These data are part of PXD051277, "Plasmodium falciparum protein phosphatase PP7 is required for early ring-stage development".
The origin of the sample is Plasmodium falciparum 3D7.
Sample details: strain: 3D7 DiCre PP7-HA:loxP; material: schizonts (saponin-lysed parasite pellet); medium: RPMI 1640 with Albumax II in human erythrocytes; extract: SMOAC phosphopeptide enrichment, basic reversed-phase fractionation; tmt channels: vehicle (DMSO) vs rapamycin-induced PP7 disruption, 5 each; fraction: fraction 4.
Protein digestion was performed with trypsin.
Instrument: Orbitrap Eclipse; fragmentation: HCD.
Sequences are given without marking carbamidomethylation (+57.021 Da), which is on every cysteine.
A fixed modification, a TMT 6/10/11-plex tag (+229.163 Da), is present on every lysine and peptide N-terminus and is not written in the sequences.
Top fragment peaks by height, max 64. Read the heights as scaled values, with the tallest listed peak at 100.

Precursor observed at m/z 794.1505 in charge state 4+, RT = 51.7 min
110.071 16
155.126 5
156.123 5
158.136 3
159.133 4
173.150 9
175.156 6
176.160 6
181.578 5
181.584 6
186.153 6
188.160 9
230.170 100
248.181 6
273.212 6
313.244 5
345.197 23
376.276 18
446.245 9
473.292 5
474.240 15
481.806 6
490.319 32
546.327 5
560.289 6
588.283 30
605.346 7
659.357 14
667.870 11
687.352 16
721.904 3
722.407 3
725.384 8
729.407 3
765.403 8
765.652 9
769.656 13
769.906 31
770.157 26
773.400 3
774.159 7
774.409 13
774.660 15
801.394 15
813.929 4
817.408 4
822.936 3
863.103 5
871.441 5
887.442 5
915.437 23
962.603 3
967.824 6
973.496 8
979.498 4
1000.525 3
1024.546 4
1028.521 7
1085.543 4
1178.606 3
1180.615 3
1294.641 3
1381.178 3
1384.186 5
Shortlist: {"DENVNNIGKS[Phospho]DDNEEKDNK": "secure, 99%"}
PTMs: phosphorylation on S10
Elemental formula: C117[13C]16H218N31[15N]4O51P
Error: +1.0 ppm
Backbone bonds with an ion: 16 of 18
Species: Plasmodium falciparum
Order not shown by the fragments: S10-D11, N13-E14
Labelled peaks:
- 230.170: cleaved tag
- 490.319: y2
- 769.906: parent-H3PO4^4+ iso1
- 588.283: b3
- 770.157: parent-H3PO4^4+ iso2
- 915.437: b6
- 345.197: b1
- 376.276: y1
- 687.352: b4
- 801.394: b5
- 474.240: b2
- 659.357: y7-NH3^2+
- 769.656: parent-H3PO4^4+
- 667.870: y7^2+
- 446.245: a2
- 725.384: y8^2+
- 605.346: y3
- 1028.521: b7
- 560.289: a3
- 481.806: y4^2+
- 887.442: a6
- 546.327: y5^2+
- 473.292: y2-NH3
- 871.441: b12-H3PO4^2+
- 1024.546: y12-H3PO4^2+
- 813.929: b11-H3PO4^2+
- 1085.543: b8
- 817.408: y10-H3PO4^2+
- 722.407: b9^2+ iso1
- 721.904: b9^2+
- 1000.525: a7
- 962.603: y4
- 773.400: a5